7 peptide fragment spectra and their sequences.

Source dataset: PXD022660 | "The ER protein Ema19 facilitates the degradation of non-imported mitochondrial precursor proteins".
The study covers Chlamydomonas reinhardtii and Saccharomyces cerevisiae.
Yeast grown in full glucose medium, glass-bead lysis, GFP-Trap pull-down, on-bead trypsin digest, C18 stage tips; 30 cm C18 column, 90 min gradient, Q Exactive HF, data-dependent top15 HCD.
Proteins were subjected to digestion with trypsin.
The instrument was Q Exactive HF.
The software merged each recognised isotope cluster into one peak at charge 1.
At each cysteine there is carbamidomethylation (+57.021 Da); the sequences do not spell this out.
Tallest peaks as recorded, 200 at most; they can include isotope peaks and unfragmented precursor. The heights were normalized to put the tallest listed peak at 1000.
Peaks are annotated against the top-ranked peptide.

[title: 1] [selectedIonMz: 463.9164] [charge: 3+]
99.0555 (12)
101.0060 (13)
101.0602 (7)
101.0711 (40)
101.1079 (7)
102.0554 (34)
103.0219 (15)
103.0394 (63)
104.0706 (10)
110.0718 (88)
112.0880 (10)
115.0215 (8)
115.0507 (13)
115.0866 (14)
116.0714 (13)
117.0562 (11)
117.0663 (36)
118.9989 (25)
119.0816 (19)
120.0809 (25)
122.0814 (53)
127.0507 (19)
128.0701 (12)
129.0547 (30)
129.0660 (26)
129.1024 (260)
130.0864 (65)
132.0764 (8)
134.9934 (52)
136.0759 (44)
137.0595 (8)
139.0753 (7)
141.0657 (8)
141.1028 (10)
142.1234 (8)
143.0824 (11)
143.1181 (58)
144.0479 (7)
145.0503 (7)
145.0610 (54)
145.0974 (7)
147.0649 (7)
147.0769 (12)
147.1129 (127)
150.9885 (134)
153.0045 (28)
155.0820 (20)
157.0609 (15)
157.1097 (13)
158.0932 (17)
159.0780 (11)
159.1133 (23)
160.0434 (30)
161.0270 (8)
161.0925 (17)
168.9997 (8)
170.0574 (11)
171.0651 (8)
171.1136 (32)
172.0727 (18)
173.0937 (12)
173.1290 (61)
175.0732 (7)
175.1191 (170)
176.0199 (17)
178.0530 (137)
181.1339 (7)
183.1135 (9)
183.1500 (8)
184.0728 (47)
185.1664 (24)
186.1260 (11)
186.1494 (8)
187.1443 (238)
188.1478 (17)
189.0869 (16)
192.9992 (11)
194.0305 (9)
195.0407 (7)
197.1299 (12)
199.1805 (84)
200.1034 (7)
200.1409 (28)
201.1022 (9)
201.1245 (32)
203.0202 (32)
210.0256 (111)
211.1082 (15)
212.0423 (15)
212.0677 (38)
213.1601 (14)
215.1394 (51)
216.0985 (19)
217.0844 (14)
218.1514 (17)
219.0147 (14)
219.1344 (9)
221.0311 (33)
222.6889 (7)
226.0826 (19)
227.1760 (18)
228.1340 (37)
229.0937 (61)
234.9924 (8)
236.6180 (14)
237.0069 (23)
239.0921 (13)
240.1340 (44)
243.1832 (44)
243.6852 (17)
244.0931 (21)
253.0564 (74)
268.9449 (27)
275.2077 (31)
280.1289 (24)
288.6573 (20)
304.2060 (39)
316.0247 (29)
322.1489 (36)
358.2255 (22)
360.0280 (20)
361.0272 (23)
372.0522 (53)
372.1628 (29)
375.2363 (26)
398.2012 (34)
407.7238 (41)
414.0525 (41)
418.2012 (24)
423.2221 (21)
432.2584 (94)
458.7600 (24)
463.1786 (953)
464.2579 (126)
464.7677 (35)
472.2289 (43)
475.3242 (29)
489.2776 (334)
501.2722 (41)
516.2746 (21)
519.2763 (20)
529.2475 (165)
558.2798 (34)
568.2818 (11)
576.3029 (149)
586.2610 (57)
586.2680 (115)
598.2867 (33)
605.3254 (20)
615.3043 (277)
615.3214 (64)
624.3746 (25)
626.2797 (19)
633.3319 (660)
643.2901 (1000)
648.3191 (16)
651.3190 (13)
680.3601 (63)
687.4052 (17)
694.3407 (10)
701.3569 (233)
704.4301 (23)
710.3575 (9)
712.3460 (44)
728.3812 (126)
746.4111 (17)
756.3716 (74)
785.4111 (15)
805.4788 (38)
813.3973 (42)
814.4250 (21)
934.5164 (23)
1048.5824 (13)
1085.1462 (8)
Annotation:
147.1129: y1+ +K
275.2077: y2+ +K
475.3242: y4+ +SI
704.4301: y6+ +QT
805.4788: y7+ +T
934.5164: y8+ +E
229.0937: b2+ +NN
129.1024: y1-H2O+
130.0864: y1-NH3+
687.4052: y6-NH3+
458.7600: y8-H2O++
516.2746: y9-NH3++
212.0677: b2-NH3+
101.0711: imm. Q
101.1079: imm. K
102.0554: imm. E
Matches:
  NNINETQTSIKK | very likely

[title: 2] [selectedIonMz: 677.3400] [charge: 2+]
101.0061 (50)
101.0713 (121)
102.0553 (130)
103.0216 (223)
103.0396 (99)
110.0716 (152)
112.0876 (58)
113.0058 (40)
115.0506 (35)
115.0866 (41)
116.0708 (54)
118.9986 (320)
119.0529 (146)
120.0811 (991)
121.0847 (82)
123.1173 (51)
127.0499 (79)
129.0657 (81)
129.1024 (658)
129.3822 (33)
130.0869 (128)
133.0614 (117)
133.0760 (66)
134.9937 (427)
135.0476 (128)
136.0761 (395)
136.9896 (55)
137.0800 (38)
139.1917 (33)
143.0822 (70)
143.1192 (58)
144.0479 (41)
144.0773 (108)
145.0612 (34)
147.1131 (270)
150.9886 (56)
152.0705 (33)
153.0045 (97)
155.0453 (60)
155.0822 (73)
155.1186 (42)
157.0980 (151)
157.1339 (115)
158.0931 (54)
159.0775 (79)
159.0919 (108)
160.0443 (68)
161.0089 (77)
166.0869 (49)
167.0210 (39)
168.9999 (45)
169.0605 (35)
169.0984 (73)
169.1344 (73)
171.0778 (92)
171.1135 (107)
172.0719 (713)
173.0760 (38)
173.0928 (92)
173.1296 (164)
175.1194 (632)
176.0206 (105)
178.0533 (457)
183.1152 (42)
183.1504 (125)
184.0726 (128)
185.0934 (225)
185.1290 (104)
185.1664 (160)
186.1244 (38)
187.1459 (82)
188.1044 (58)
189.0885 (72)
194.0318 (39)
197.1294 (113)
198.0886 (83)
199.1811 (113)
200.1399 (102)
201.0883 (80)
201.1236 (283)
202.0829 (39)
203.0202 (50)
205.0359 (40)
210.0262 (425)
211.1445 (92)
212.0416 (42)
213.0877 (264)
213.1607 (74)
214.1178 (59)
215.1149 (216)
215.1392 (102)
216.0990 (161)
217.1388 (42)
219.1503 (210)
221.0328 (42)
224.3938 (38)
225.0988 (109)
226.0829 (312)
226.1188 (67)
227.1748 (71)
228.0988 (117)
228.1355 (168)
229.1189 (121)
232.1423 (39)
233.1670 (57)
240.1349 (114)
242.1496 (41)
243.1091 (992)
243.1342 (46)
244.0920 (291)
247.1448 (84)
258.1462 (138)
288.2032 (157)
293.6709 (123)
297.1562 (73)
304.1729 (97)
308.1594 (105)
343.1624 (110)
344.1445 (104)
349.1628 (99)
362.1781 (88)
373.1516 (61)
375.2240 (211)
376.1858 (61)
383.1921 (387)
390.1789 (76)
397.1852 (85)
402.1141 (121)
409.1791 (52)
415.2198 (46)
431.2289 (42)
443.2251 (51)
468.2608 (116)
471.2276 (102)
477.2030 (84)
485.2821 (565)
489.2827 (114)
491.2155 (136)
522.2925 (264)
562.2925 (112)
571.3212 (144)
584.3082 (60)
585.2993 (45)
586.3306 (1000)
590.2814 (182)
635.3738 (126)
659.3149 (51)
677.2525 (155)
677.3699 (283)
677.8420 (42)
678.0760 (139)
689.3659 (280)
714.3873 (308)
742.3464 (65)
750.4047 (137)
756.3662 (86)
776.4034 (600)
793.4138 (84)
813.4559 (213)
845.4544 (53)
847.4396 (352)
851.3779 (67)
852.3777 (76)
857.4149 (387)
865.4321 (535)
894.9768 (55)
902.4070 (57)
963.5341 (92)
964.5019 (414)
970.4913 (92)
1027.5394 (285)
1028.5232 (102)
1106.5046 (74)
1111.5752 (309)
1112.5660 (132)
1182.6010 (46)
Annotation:
147.1131: y1+ +K
375.2240: y3+ +VE
522.2925: y4+ +F
635.3738: y5+ +I
750.4047: y6+ +D
865.4321: y7+ +D
964.5019: y8+ +V
1111.5752: y9+ +F
1182.6010: y10+ +A
172.0719: b2+ +NG
243.1091: b3+ +A
390.1789: b4+ +F
129.1024: y1-H2O+
130.0869: y1-NH3+
258.1462: y2-H2O+
155.0453: b2-NH3+
225.0988: b3-H2O+
226.0829: b3-NH3+
373.1516: b4-NH3+
144.0773: a2+
215.1149: a3+
344.1445: internal DDI
376.1858: internal DIF
491.2155: internal DDIF
102.0553: imm. E
120.0811: imm. F
121.0847: imm. F 13C
173.0760: b2+ 13C
Matches:
  NGAFVDDIFVEK | near certain

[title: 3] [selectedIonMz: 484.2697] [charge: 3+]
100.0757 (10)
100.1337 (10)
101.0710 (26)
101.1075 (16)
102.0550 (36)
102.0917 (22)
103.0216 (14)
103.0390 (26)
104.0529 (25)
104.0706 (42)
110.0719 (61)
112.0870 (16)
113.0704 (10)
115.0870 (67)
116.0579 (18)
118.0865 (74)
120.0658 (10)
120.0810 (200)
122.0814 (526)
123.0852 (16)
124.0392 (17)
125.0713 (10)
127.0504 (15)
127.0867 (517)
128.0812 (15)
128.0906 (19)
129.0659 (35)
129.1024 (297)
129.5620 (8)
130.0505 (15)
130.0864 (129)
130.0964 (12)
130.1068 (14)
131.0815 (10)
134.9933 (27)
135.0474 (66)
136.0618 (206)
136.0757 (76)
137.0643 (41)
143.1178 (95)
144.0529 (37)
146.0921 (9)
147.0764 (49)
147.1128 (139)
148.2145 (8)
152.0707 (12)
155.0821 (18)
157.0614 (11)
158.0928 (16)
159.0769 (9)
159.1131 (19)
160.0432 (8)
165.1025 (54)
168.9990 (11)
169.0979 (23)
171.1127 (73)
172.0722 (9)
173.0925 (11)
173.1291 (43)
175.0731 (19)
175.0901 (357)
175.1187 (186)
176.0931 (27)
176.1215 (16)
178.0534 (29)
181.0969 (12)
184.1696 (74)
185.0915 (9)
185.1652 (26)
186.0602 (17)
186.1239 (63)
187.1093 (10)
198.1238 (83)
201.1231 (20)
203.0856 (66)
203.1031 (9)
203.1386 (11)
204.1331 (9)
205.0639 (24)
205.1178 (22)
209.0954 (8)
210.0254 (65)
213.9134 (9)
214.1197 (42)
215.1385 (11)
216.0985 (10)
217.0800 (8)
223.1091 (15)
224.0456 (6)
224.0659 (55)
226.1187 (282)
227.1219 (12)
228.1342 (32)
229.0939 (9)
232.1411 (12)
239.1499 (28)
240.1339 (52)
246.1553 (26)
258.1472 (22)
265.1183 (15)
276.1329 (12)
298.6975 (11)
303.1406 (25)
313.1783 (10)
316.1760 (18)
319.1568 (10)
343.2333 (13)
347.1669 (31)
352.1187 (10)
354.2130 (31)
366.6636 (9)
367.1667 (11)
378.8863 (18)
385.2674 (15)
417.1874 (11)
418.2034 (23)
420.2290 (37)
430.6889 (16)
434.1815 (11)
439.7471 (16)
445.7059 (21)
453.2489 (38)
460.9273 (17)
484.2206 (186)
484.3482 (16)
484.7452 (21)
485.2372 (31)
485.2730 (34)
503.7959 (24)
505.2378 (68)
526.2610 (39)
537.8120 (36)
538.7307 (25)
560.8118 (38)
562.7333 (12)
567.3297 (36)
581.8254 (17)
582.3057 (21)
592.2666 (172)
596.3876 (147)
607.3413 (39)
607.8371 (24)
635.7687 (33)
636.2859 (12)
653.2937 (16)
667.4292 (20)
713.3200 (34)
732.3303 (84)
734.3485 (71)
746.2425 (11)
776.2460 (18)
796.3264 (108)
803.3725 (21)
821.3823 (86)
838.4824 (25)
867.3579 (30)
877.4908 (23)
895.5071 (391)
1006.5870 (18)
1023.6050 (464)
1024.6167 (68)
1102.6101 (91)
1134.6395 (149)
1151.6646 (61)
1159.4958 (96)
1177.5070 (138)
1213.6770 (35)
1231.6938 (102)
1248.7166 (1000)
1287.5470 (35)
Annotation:
147.1128: y1+ +K
343.2333: y3+ +PV
596.3876: y5+ +PR
298.6975: y5++
667.4292: y6+ +A
838.4824: y8+ +GN
895.5071: y9+ +G
1023.6050: y10+ +K
1151.6646: y11+ +Q
1248.7166: y12+ +P
203.0856: b2+ +AM
129.1024: y1-H2O+
130.0864: y1-NH3+
439.7471: y9-NH3++
1006.5870: y10-NH3+
503.7959: y10-NH3++
1134.6395: y11-NH3+
1231.6938: y12-NH3+
175.0901: a2+
229.0939: internal GGN
354.2130: internal PQK
101.0710: imm. Q
101.1075: imm. K
104.0529: imm. M
112.0870: imm. R-NH3
176.0931: a2+ 13C
1024.6167: y10+ 13C
Matches:
  AMPQKGGNAPRPVK | near certain

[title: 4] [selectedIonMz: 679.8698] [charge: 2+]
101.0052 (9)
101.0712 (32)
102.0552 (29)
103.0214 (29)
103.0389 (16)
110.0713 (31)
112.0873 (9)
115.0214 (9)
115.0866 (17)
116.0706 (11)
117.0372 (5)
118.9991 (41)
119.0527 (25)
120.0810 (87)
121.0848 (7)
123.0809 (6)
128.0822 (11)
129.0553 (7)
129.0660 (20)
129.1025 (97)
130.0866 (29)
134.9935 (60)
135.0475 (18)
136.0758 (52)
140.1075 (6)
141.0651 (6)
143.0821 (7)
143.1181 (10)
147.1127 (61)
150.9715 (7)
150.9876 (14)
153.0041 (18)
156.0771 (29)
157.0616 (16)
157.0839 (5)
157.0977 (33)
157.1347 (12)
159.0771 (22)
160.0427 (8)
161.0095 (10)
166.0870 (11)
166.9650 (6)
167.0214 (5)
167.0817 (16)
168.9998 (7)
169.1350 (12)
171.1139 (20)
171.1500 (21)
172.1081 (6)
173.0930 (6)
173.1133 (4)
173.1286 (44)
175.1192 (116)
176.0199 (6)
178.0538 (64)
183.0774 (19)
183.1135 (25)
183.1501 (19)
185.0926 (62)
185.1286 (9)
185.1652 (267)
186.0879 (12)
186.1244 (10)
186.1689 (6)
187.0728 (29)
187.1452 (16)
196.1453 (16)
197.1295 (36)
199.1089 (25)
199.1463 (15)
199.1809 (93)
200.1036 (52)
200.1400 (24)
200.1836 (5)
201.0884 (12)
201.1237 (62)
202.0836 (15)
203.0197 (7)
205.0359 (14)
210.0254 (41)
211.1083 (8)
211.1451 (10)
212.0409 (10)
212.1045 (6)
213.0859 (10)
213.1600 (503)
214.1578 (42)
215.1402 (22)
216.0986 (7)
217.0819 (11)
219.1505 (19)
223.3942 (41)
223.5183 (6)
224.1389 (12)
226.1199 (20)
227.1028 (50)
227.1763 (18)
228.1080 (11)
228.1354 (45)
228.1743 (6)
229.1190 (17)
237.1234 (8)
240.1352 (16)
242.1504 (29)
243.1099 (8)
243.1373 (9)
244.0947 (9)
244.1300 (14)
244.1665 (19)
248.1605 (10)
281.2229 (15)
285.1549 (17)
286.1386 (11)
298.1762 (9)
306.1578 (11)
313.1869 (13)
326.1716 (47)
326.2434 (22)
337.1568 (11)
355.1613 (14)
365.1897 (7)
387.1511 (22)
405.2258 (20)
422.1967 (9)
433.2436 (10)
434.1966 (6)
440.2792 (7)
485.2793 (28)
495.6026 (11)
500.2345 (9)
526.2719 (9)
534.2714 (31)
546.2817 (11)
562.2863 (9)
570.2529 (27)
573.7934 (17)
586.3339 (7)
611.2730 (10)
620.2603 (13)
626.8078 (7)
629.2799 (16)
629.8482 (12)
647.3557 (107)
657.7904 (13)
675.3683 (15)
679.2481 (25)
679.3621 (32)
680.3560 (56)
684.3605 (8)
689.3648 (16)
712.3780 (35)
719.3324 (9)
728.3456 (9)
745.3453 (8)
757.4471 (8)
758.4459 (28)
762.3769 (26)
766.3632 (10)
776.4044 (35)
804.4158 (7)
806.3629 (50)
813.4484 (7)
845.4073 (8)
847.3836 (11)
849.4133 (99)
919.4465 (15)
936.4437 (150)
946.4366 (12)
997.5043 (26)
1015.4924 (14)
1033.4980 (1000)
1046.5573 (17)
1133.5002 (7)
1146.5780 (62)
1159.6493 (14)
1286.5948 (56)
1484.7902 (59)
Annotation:
175.1192: y1+ +R
306.1578: y2+ +M
405.2258: y3+ +V
534.2714: y4+ +E
647.3557: y5+ +I
762.3769: y6+ +D
849.4133: y7+ +S
936.4437: y8+ +S
1033.4980: y9+ +P
1146.5780: y10+ +I
573.7934: y10++
213.1600: b2+ +VL
326.2434: b3+ +I
712.3780: b7+
745.3453: y6-NH3+
1015.4924: y9-H2O+
185.1652: a2+
157.0977: internal PS-CO
167.0817: internal PS-H2O
183.1501: internal IP-CO
185.0926: internal PS
199.1809: internal LI-CO
201.1237: internal DI-CO
211.1451: internal IP
227.1763: internal LI
229.1190: internal DI
298.1762: internal IPS
387.1511: internal PSSD
500.2345: internal PSSDI
629.2799: internal PSSDIE
102.0552: imm. E
112.0873: imm. R-NH3
186.1689: a2+ 13C
200.1836: internal LI-CO 13C
Matches:
  VLIPSSDIEVMR | near certain

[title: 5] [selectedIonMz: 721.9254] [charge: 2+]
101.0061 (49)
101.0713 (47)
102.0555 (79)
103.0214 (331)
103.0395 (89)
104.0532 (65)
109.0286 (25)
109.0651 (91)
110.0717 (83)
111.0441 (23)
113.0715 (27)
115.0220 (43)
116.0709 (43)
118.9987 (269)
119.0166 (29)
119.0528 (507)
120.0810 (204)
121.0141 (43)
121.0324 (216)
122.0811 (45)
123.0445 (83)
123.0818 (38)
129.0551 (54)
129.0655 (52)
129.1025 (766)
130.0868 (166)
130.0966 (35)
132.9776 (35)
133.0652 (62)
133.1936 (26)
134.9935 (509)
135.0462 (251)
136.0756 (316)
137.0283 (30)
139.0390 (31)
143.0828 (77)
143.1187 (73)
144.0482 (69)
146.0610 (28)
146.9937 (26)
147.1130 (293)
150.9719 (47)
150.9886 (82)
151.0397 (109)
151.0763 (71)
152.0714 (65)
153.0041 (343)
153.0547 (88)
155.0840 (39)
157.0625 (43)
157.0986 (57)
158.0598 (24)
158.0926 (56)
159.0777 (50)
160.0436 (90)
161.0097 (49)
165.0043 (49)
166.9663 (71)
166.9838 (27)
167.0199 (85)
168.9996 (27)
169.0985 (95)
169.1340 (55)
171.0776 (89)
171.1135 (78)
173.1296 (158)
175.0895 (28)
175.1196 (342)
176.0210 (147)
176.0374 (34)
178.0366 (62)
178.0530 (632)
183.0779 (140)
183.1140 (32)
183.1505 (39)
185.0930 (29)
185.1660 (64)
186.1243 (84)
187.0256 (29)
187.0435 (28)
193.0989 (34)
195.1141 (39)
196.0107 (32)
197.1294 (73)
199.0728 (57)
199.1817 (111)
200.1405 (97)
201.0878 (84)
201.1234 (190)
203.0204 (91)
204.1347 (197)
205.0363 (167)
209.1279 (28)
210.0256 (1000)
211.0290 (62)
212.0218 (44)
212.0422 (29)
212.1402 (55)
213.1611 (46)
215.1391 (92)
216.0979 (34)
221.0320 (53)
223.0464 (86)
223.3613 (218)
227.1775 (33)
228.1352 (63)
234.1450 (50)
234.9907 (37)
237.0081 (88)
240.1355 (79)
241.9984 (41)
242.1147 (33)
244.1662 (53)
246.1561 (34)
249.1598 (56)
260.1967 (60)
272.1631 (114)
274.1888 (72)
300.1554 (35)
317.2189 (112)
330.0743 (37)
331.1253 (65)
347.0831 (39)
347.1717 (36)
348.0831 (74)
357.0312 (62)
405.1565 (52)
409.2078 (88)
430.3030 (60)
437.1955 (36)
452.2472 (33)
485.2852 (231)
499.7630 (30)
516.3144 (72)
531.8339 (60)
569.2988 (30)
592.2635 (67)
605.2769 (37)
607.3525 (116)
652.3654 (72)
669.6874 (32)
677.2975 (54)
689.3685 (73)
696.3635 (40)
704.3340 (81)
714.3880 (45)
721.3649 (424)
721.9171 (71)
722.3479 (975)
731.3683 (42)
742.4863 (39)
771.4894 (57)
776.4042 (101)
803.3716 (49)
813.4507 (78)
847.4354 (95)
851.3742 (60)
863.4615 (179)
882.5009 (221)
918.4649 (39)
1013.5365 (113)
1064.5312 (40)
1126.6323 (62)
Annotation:
147.1130: y1+ +K
204.1347: y2+ +G
317.2189: y3+ +I
430.3030: y4+ +L
882.5009: b8+
1126.6323: b10+ +ML
129.1025: y1-H2O+
130.0868: y1-NH3+
186.1243: y2-H2O+
101.0713: imm. Q
104.0532: imm. M
Matches:
  KIQNSTPIMLIGK | very likely

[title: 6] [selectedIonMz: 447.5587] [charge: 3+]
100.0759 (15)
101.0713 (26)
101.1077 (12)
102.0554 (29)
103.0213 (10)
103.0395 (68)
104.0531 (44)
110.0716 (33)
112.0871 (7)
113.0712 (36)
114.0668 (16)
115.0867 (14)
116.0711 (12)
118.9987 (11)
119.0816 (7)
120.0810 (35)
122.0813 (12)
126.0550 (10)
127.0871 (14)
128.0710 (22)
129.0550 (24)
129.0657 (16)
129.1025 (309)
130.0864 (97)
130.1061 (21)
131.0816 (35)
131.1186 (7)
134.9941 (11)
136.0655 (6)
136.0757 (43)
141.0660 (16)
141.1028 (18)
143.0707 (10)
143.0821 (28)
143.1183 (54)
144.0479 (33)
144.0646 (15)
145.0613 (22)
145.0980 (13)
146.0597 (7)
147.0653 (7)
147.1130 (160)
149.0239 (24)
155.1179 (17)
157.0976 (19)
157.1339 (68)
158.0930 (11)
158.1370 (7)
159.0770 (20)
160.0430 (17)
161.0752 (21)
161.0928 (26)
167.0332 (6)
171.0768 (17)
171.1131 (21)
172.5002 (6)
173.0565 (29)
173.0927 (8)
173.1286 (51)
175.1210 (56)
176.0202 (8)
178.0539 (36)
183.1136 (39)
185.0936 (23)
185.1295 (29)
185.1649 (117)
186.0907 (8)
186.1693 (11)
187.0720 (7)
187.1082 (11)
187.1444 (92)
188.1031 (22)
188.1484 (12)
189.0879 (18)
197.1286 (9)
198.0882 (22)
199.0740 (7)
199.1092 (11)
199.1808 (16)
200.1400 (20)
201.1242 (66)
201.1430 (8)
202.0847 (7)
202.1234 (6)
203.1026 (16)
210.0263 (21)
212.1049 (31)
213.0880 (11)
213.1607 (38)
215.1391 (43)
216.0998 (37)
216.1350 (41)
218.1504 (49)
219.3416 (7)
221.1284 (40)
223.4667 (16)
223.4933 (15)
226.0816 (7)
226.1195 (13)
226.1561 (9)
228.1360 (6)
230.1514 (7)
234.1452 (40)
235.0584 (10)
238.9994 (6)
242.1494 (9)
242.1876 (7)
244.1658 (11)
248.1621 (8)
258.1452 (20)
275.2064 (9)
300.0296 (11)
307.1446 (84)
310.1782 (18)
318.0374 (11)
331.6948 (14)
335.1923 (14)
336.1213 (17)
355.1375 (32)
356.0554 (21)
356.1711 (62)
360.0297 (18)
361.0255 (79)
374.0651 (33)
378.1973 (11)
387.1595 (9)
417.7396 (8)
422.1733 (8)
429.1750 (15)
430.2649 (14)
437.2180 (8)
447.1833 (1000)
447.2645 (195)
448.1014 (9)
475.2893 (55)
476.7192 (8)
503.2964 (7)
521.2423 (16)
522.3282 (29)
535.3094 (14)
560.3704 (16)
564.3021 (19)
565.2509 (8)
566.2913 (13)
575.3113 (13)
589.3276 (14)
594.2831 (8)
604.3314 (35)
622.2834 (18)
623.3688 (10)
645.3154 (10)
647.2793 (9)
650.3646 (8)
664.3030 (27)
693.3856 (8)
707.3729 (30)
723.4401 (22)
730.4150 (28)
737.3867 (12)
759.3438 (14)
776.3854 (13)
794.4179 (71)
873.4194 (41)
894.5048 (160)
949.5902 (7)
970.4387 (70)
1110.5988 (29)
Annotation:
147.1130: y1+ +K
307.1446: y2+ +C
422.1733: y3+ +D
521.2423: y4+ +V
622.2834: y5+ +T
759.3438: y6+ +H
970.4387: y8+ +PN
213.1607: b2+ +VL
129.1025: y1-H2O+
130.0864: y1-NH3+
476.7192: y8-H2O++
185.1649: a2+
101.1077: imm. K
110.0716: imm. H
130.1061: y1-H2O+ 13C
186.1693: a2+ 13C
Matches:
  VLSAPNHTVDCK | near certain

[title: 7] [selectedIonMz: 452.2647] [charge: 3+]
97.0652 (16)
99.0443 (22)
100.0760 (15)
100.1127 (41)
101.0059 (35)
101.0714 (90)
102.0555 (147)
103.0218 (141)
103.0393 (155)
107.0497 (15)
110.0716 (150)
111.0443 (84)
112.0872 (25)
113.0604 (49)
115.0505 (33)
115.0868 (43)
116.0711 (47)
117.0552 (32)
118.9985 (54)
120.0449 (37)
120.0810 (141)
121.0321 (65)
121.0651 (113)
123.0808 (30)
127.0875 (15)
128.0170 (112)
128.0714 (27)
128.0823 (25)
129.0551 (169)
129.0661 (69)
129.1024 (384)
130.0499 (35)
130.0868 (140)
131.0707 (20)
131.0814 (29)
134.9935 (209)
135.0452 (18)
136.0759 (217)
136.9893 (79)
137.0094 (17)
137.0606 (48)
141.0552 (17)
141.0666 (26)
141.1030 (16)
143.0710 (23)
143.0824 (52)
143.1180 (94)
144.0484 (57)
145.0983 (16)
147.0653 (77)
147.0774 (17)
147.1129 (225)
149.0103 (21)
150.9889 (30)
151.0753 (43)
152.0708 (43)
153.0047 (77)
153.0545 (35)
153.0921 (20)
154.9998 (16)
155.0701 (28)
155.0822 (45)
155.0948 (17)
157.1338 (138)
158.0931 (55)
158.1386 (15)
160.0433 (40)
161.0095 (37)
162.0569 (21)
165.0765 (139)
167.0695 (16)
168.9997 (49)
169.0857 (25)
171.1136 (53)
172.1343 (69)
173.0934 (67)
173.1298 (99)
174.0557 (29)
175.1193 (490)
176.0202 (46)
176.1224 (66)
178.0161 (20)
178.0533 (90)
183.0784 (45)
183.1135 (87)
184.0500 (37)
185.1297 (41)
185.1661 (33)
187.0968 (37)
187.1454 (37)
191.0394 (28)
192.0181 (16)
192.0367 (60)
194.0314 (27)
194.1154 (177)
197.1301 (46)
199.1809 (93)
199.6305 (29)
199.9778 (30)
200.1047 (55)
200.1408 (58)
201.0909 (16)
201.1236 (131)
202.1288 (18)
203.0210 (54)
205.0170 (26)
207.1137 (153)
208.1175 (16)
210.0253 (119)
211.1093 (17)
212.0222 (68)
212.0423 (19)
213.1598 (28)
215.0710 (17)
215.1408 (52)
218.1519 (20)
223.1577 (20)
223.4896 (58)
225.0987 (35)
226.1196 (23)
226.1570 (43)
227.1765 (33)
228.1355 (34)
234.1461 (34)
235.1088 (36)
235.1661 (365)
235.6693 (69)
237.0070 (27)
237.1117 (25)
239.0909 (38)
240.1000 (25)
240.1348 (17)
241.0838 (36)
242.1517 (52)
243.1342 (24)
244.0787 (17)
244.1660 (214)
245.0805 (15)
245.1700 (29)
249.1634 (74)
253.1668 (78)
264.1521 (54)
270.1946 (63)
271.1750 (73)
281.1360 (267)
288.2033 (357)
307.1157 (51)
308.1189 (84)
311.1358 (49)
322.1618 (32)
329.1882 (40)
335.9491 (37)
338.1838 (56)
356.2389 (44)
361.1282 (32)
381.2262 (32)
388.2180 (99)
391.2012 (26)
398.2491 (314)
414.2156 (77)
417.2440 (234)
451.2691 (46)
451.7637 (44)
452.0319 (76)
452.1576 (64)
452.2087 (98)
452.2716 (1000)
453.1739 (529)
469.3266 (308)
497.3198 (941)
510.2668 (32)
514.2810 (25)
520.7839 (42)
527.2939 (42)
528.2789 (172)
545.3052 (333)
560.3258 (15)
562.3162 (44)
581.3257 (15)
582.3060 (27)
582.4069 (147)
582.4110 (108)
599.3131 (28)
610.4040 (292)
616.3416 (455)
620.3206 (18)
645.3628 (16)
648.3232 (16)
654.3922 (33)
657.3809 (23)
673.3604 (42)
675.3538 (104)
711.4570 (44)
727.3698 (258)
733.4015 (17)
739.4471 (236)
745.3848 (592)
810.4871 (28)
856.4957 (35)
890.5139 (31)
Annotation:
175.1193: y1+ +R
288.2033: y2+ +I
417.2440: y3+ +E
545.3052: y4+ +Q
616.3416: y5+ +A
745.3848: y6+ +E
270.1946: b2+ +IR
398.2491: b3+ +Q
199.6305: b3++
497.3198: b4+ +V
249.1634: b4++
610.4040: b5+ +I
739.4471: b6+ +E
810.4871: b7+ +A
158.0931: y1-NH3+
271.1750: y2-NH3+
527.2939: y4-H2O+
528.2789: y4-NH3+
264.1521: y4-H2O++
599.3131: y5-NH3+
727.3698: y6-H2O+
253.1668: b2-NH3+
127.0875: b2-NH3++
381.2262: b3-NH3+
469.3266: a4+
582.4110: a5+
711.4570: a6+
101.0714: imm. Q
102.0555: imm. E
112.0872: imm. R-NH3
176.1224: y1+ 13C
Matches:
  IRQVIEAQEIR | near certain